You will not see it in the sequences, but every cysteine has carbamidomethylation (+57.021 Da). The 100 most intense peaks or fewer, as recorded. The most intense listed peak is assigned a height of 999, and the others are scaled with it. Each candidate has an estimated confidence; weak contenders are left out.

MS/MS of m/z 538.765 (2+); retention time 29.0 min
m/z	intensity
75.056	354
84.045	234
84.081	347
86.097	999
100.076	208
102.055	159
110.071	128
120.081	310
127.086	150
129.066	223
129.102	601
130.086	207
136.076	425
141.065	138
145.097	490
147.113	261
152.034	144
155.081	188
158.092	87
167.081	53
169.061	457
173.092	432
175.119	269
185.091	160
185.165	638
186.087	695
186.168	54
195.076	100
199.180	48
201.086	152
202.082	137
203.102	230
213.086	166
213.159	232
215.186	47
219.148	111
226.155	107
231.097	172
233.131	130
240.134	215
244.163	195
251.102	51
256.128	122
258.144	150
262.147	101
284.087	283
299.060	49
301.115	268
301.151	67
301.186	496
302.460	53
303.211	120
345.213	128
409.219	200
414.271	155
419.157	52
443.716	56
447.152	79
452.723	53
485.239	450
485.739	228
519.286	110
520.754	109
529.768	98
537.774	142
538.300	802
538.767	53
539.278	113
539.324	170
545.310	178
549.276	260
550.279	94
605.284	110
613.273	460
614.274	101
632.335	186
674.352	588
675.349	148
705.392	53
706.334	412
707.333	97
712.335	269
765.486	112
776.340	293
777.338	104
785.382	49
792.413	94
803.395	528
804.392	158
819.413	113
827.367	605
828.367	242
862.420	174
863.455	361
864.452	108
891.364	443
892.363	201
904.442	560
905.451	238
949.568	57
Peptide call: ATTEEMIGPK
Posterior probability: 0.90
Not ruled out: none
Elemental formula: C45H77N11O17S
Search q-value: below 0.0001
Stretches of unproven order: A1-T2
Ion assignments: imm. E-H2O at 84.045, imm. K-NH3 at 84.081, imm. L/I at 86.097, imm. E at 102.055, y1-H2O at 129.102, y1-NH3 at 130.086, a2 at 145.097, y1 at 147.113, b2-H2O at 155.081, b2 at 173.092, y2-H2O at 226.155, y2 at 244.163, b3-H2O at 256.128, y3 at 301.186, y4 at 414.271, y8-H2O²⁺ at 443.716, y8²⁺ at 452.723, prec²⁺ at 538.767, y5 at 545.310, y6 at 674.352, b7 at 776.340, b7+i at 777.338, y7-H2O at 785.382, y7 at 803.395, y7+i at 804.392, y8 at 904.442, y8+i at 905.451
Probably mixed in: GQDYGM[Oxidation]FSR, 2+, precursor 538.73. Ions: y1 at 175.119, b2 at 186.087, b3 at 301.115, y3 at 409.219, y5 at 613.273, y7 at 891.364

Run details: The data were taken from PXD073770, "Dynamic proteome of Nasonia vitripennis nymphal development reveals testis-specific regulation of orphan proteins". Species: Nasonia vitripennis. The protein sample was treated with trypsin for digestion. Measured on Q Exactive HF.